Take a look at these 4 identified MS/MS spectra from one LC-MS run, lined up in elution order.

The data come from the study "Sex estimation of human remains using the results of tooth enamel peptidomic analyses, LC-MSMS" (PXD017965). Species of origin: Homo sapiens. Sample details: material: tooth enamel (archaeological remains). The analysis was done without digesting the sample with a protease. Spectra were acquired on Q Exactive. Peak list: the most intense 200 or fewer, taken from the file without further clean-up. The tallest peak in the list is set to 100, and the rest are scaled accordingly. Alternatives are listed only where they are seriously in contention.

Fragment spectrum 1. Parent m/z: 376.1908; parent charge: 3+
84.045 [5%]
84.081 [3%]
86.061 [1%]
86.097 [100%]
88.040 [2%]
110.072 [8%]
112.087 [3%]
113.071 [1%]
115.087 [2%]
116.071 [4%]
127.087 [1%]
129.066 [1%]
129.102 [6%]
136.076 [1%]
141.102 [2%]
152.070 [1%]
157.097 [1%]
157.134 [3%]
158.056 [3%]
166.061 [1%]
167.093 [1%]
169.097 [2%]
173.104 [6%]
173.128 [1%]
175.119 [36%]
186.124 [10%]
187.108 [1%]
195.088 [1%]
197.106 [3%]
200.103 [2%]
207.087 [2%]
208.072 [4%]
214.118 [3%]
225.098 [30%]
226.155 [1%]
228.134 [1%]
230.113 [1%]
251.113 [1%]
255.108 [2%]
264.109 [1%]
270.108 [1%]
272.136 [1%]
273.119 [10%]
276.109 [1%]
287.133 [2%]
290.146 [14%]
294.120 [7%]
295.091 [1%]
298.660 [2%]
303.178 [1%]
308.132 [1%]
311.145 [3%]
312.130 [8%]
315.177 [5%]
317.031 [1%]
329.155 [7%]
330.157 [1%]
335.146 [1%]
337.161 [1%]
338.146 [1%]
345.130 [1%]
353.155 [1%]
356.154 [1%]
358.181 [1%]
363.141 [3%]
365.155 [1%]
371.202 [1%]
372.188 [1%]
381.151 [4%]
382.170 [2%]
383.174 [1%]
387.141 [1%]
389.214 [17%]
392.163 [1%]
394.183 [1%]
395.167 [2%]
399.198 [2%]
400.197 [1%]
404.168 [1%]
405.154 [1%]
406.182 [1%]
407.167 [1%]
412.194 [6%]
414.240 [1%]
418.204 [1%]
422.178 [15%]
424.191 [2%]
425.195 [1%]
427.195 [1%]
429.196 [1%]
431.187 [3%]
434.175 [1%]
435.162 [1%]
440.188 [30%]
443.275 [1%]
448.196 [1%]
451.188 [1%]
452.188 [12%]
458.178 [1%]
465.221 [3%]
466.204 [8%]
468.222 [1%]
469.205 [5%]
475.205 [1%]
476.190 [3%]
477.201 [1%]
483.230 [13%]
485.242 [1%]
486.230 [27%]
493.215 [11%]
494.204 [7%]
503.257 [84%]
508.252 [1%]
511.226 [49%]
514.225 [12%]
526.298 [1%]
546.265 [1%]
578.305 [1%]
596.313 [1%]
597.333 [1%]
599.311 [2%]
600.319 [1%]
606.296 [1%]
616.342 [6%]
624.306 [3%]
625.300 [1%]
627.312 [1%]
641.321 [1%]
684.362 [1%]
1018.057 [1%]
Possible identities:
1. SHSQAINVDR | 0.99
Fragment assignments: 84.045 [immonium Q-NH3], 86.097 [immonium L/I], 88.040 [immonium D], 110.072 [immonium H], 112.087 [immonium R-NH3], 175.119 [y(1)], 186.124 [internal NV-CO], 197.106 [a(2)], 200.103 [internal QA], 207.087 [b(2)-H2O], 214.118 [internal NV], 225.098 [b(2)], 228.134 [internal IN], 272.136 [y(2)-H2O], 273.119 [y(2)-NH3], 287.133 [internal SQA], 290.146 [y(2)], 294.120 [b(3)-H2O], 312.130 [b(3)], 335.146 [internal HSQ-H2O], 353.155 [internal HSQ], 371.202 [y(3)-H2O], 372.188 [y(3)-NH3], 389.214 [y(3)], 412.194 [a(4)], 422.178 [b(4)-H2O], 424.191 [internal HSQA], 425.195 [internal HSQA iso1], 440.188 [b(4)], 483.230 [a(5)], 485.242 [y(4)-H2O], 486.230 [y(4)-NH3], 493.215 [b(5)-H2O], 494.204 [b(5)-NH3], 503.257 [y(4)], 511.226 [b(5)], 596.313 [a(6)], 599.311 [y(5)-NH3], 600.319 [y(5)-NH3 iso1], 606.296 [b(6)-H2O], 616.342 [y(5)], 624.306 [b(6)]

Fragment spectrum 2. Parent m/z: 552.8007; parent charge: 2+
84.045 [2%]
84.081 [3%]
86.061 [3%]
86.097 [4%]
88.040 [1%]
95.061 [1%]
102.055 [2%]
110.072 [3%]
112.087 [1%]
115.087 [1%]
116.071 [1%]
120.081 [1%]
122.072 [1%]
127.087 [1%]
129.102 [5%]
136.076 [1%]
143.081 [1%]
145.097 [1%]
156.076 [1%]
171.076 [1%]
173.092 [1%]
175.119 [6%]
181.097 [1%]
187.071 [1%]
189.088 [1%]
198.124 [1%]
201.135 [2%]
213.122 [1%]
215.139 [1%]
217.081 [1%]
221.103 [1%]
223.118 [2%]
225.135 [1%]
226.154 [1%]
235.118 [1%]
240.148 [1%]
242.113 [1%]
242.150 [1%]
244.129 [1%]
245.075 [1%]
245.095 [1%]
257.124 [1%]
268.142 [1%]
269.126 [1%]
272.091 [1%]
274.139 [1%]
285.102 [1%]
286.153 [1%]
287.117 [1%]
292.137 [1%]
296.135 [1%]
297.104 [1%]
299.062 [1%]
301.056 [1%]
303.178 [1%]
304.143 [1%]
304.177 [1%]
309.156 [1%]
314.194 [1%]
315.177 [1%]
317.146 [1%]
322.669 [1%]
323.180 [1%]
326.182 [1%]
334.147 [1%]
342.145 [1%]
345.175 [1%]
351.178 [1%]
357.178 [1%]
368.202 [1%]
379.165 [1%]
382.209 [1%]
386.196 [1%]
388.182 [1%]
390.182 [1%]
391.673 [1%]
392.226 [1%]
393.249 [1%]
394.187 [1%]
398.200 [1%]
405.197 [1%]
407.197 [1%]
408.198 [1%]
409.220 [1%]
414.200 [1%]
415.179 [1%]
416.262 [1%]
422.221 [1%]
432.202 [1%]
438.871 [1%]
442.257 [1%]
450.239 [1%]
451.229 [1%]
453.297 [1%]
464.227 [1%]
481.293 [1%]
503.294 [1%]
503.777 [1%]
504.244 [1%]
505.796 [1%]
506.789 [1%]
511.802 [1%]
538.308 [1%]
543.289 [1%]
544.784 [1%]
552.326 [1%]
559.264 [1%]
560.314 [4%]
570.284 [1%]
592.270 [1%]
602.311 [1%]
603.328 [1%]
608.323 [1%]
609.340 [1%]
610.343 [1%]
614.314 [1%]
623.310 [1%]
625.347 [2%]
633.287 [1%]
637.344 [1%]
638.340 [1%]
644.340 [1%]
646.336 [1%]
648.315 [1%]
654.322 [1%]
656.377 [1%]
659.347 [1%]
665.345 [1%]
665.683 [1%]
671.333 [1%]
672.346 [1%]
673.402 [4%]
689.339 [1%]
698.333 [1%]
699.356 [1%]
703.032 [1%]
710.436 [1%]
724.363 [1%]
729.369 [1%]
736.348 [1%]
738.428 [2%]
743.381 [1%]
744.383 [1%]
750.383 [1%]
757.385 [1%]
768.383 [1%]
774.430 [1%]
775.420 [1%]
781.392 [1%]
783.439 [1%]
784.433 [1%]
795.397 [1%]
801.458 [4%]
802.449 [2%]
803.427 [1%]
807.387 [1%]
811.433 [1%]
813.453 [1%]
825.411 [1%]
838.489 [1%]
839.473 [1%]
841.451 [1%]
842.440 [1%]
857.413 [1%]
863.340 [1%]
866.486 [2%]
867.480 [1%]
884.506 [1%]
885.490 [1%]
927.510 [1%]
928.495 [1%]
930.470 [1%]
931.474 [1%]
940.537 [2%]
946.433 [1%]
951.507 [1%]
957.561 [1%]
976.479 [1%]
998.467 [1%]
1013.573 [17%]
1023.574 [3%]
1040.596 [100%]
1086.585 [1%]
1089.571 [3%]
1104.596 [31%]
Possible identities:
1. M(ox)RQLGSLQR | 0.90
Fragment assignments: 84.045 [immonium Q-NH3], 86.097 [immonium L/I], 112.087 [immonium R-NH3], 175.119 [y(1)], 240.148 [b(2)-CH4SO], 286.153 [y(2)-NH3], 287.117 [b(2)-NH3], 303.178 [y(2)], 304.143 [b(2)], 345.175 [b(6)^2], 368.202 [b(3)-CH4SO], 392.226 [y(7)-H2O^2], 415.179 [b(3)-NH3], 416.262 [y(3)], 432.202 [b(3)], 503.294 [y(4)], 538.308 [b(5)-CH4SO], 543.289 [y(5)-NH3], 560.314 [y(5)], 602.311 [b(5)], 656.377 [y(6)-NH3], 671.333 [b(6)-H2O], 673.402 [y(6)], 689.339 [b(6)], 738.428 [b(7)-CH4SO], 783.439 [y(7)-H2O], 784.433 [y(7)-NH3], 801.458 [y(7)], 866.486 [b(8)-CH4SO], 940.537 [y(8)-NH3], 957.561 [y(8)], 1104.596 [precursor]

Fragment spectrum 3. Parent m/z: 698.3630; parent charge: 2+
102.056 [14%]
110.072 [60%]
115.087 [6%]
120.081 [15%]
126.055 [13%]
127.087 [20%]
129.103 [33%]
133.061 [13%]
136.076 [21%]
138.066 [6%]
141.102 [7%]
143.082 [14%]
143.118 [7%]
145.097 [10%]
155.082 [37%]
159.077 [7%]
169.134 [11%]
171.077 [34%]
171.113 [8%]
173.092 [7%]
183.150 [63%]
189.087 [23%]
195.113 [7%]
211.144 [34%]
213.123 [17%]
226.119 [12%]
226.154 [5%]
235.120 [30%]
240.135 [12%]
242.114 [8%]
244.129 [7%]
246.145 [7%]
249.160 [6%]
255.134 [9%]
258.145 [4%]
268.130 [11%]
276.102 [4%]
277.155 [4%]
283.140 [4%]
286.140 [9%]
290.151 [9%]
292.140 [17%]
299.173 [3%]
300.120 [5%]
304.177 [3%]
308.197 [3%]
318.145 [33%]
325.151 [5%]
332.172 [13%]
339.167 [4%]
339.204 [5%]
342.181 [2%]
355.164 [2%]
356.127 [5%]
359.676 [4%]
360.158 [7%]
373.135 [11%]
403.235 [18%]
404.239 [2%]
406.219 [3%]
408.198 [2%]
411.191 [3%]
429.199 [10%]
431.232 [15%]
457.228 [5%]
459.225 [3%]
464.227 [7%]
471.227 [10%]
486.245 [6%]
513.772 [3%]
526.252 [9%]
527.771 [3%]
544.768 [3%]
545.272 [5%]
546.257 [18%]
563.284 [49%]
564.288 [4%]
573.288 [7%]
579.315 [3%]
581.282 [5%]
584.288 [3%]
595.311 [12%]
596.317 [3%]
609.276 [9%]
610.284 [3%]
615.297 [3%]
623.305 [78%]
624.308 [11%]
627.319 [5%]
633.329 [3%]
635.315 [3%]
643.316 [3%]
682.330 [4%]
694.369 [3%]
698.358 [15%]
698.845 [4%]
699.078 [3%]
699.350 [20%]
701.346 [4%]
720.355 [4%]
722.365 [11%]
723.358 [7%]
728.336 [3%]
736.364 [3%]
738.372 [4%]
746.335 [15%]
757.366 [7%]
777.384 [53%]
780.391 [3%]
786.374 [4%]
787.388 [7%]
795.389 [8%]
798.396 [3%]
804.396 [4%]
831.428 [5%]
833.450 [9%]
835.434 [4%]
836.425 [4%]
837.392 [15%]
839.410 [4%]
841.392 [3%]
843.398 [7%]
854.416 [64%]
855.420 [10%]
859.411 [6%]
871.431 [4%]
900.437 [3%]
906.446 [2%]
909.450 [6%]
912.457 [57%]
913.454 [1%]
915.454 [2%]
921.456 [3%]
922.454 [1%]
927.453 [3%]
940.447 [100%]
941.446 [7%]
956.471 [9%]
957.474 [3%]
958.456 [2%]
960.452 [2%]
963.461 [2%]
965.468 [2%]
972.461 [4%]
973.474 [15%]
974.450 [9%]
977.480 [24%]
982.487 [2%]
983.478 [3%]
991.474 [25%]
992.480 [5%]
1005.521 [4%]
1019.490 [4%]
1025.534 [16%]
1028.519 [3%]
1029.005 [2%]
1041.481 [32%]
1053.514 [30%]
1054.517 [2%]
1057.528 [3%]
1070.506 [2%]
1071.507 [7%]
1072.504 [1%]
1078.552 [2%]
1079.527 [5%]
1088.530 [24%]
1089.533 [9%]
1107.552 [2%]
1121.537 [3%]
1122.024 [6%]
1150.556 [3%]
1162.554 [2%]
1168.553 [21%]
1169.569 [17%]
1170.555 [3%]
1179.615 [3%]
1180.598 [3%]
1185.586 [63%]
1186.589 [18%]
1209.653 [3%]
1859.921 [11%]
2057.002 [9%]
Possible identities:
1. PLPPHPGHPGYIN | 0.99
Fragment assignments: 110.072 [immonium H], 133.061 [y(1)], 136.076 [immonium Y], 183.150 [a(2)], 211.144 [b(2)], 246.145 [y(2)], 292.140 [internal HPG], 308.197 [b(3)], 318.145 [internal PGY], 332.172 [internal PPH], 429.199 [internal HPGH], 431.232 [internal PGYI], 486.245 [internal PPHPG], 526.252 [internal PHPGH], 544.768 [y(10)^2], 546.257 [y(5)-NH3], 563.284 [y(5)], 564.288 [y(5) iso1], 609.276 [internal PGHPGY], 610.284 [internal PGHPGY iso1], 623.305 [internal PPHPGH], 624.308 [internal PPHPGH iso1], 757.366 [y(7)], 833.450 [b(8)], 837.392 [y(8)-NH3], 854.416 [y(8)], 855.420 [y(8) iso1], 974.450 [y(9)-NH3], 991.474 [y(9)], 992.480 [y(9) iso1], 1071.507 [y(10)-NH3], 1072.504 [y(10)-NH3 iso1], 1088.530 [y(10)], 1089.533 [y(10) iso1], 1168.553 [y(11)-NH3], 1185.586 [y(11)], 1186.589 [y(11) iso1]

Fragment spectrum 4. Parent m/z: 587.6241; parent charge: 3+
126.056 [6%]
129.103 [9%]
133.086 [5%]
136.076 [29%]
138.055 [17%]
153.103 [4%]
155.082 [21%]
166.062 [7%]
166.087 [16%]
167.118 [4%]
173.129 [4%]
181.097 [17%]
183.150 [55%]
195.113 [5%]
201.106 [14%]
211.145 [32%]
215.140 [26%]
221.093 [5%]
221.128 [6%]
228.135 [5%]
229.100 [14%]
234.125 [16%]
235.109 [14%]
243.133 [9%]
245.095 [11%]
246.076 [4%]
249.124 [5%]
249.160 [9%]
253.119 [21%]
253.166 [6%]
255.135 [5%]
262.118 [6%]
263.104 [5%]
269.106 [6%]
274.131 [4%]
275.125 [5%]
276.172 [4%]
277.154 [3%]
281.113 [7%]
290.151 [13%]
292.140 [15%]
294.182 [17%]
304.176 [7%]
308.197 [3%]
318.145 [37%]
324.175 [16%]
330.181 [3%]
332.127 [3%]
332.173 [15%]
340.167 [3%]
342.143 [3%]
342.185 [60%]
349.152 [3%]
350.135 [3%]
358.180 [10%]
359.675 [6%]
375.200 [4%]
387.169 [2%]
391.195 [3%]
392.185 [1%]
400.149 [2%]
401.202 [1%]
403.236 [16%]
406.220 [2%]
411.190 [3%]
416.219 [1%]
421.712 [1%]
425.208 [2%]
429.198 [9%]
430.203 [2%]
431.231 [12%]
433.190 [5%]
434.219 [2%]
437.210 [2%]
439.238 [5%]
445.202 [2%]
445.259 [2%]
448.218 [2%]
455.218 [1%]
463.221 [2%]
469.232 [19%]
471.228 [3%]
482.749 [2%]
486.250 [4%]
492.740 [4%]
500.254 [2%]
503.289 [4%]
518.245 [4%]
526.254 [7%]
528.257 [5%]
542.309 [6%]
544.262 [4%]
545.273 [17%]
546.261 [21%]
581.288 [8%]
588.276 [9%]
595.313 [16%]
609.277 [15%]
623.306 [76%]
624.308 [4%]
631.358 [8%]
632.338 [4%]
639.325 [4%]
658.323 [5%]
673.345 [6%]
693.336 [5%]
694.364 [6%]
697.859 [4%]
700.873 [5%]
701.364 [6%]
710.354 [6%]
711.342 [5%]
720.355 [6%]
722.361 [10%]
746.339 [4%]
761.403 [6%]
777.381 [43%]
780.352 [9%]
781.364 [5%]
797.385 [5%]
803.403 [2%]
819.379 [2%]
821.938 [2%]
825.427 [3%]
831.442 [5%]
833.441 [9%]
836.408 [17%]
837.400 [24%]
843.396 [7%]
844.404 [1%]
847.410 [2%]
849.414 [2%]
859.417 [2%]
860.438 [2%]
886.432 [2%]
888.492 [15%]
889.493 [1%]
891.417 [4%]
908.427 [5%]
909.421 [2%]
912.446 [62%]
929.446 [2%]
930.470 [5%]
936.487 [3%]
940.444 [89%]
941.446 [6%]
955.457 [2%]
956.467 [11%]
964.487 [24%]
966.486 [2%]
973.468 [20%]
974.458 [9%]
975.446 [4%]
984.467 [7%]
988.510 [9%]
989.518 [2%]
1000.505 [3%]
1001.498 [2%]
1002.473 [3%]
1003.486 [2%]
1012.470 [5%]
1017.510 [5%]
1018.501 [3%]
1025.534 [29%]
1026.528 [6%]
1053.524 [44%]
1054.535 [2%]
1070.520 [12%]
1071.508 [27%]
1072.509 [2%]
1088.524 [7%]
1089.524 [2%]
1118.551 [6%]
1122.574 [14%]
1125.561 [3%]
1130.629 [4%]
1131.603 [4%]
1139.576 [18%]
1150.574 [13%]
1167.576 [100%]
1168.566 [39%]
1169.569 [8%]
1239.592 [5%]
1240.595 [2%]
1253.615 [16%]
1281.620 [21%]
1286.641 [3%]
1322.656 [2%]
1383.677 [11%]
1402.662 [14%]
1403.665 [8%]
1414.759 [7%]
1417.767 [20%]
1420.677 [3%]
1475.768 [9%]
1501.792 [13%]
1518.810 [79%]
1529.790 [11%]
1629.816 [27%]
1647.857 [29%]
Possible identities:
1. MPLPPHPGHPGYINFS | 0.99
Fragment assignments: 136.076 [immonium Y], 201.106 [a(2)], 229.100 [b(2)], 235.109 [y(2)-H2O], 253.119 [y(2)], 324.175 [b(3)-H2O], 342.185 [b(3)], 349.152 [y(3)-H2O], 350.135 [y(3)-NH3], 439.238 [b(4)], 463.221 [y(4)-NH3], 482.749 [b(9)^2], 673.345 [b(6)], 697.859 [b(13)^2], 710.354 [y(13)^2], 780.352 [y(7)-NH3], 797.385 [y(7)], 936.487 [a(9)], 964.487 [b(9)], 973.468 [y(9)-H2O], 1070.520 [y(10)-H2O], 1088.524 [y(10)], 1089.524 [y(10) iso1], 1118.551 [b(11)], 1281.620 [b(12)], 1402.662 [y(13)-NH3], 1403.665 [y(13)-NH3 iso1], 1629.816 [y(15)]